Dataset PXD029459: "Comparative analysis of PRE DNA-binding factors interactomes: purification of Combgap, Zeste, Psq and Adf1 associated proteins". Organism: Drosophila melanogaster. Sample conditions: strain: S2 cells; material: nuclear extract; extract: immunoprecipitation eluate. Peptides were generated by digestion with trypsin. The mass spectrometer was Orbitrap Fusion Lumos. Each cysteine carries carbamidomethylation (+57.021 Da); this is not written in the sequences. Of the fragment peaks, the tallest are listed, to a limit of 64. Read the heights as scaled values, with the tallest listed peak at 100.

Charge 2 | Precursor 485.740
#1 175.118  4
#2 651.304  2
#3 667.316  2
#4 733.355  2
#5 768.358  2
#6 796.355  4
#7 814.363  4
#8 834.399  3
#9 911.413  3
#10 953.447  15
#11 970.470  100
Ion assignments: 175.118 [y(1)] | 651.304 [y(5)] | 814.363 [y(6)] | 667.316 [b(5)] | 796.355 [b(6)] | 768.358 [a(6)] | 970.470 [prec]
Best hit: RYSPYER (fairly high, 90%)
Mods: none
Chemical formula: C43H63N13O13
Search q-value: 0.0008
Source protein: Heat shock protein 27 (Hsp27, P02518)
Position in protein: 56-62
Observed mass: 969.465 Da
Residues the ladder does not order: S3-Y5